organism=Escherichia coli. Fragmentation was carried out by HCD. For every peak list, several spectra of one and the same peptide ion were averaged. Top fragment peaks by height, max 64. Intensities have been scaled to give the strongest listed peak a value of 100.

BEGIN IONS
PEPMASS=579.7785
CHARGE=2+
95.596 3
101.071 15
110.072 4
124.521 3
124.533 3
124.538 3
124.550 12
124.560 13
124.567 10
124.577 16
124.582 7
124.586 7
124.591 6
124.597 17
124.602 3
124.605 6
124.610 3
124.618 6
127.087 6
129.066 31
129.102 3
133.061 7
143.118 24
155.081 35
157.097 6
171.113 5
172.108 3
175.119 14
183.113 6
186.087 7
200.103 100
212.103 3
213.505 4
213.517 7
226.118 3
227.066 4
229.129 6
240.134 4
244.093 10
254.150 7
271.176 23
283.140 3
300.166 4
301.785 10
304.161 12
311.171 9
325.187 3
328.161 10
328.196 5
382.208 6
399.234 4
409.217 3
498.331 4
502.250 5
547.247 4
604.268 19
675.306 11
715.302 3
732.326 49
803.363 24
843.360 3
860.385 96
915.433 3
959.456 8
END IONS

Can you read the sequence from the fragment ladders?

The precursor has m/z 579.7785 and charge 2+, which gives a neutral mass of 1157.542 Da.

Start at 19.018 (water plus a proton) and follow the y series from the C-terminus:
y1 175.119: +156.101 = R
y2 304.161: +129.042 = E
y4 547.247: +243.086 = a gap consistent with D + Q, or E + N, or G + W
y5 604.268: +57.021 = G
y6 675.306: +71.038 = A
y7 732.326: +57.020 = G
y8 803.363: +71.037 = A
y9 860.385: +57.022 = G
y10 959.456: +99.071 = V
Interval from the last y ion to the full peptide (MH+): 199.09 = a gap consistent with A + Q

Series: b; read from: N-terminus; start: a proton (1.007):
b 129.066: +128.059 = a gap consistent with Q, or A + G
b 200.103: +71.037 = A

Together the steps give {128.059}AVGAGAG{243.086}ER, with each open stretch written as its mass.

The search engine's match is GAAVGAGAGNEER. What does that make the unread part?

GA weighs 128.059, for the gap of 128.059.
NE weighs 243.086, for the gap of 243.086.
Whole peptide: calculated 1157.543 Da, measured 1157.542.

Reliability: confident
Peak labels: 200.103 b3 | 860.385 y9 | 732.326 y7 | 129.066 b2 | 803.363 y8 | 143.118 internal AV-CO | 604.268 y5 | 101.071 a2 | 175.119 y1 | 304.161 y2 | 675.306 y6 | 244.093 internal NE | 959.456 y10 | 186.087 internal GAG | 157.097 internal VG | 171.113 internal AV | 547.247 y4 | 409.217 b6-H2O | 715.302 y7-NH3 | 843.360 y9-NH3 | 129.102 internal VG-CO | 172.108 a3